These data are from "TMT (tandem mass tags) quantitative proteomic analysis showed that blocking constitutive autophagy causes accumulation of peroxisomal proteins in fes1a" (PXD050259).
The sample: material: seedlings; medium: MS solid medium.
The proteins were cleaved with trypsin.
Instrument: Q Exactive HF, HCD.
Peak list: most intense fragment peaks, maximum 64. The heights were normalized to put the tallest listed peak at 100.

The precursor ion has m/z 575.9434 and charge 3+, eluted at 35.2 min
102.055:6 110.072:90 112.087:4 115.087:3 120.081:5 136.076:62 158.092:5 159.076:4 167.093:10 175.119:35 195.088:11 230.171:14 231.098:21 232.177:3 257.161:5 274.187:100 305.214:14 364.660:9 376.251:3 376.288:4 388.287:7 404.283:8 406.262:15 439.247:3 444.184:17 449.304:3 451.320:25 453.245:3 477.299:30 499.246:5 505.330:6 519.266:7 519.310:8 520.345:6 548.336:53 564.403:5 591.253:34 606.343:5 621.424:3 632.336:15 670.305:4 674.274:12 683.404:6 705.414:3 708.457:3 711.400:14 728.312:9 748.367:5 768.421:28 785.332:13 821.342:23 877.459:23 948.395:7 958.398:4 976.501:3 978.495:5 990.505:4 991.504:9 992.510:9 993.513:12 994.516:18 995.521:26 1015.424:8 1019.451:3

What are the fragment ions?
231.10 → y2 +PD
674.27 → y6
821.34 → y7 +F
958.40 → y8 +H
1015.42 → y9 +G
406.26 → b1 +(tmtpro)-T
477.30 → b2 +A
548.34 → b3 +A
711.40 → b4 +Y
768.42 → b5 +G
453.25 → b6^2 +H
748.37 → b11^2
449.30 → a2
520.35 → a3
683.40 → a4
167.09 → int GH-CO
195.09 → int GH
444.18 → int GRDD
110.07 → Imm-H
112.09 → Imm-R-NH3
120.08 → Imm-F
136.08 → Imm-Y
305.21 → intact tag

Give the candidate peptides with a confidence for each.
(tmtpro)-TAAYGHFGRDDPD
Assignment confidence: firm, 99%

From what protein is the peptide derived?
S-adenosylmethionine synthase 3 (METK3, Q9SJL8), residues 365 to 377; the same sequence is also encoded elsewhere (other genes: 4).

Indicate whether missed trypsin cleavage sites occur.
1 missed: after R9.

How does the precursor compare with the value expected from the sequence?
Error in ppm: +0.3 (calculated m/z 575.9432).

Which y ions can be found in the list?
y2, y6, y7, y8 and y9.